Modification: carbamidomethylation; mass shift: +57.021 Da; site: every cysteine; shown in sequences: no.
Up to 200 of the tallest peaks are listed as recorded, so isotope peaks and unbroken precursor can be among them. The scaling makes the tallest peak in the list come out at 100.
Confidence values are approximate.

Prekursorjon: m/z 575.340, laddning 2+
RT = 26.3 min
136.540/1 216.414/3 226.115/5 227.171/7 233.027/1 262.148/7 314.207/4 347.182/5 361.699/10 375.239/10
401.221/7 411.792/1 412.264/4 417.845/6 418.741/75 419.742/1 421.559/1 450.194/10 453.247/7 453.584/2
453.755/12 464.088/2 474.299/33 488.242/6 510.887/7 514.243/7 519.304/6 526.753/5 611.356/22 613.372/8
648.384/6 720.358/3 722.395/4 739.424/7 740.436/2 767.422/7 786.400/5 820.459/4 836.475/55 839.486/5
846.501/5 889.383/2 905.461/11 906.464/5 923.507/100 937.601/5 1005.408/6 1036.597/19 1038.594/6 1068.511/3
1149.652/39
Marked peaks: 262.15 [y2 +SR], 375.24 [y3 +L], 474.30 [y4 +V], 611.36 [y5 +H], 739.42 [y6 +Q], 836.48 [y7 +P], 418.74 [y7(2+)], 923.51 [y8 +S], 1036.60 [y9 +L], 227.17 [b2 +LL], 314.21 [b3 +S], 722.40 [y6-17], 361.70 [y6-17(2+)], 453.25 [y8-18(2+)]
Best hit: LLSPQHVLSR - 99%
Modified residues: none; Monoisotopic mass: 1148.6666 Da; Bond coverage: 8 of 9; Protein: Exodeoxyribonuclease 7 large subunit (SAMN05444388_11652, A0A1M5V8Z8); Location: 419-428; Taxon: Flavobacterium johnsoniae; Order taken from the database: S9-R10

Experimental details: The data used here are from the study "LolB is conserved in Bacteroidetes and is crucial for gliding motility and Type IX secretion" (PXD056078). Sample origin: Flavobacterium johnsoniae. Proteolytic enzyme: trypsin. What were the spectra measured on? timsTOF Pro.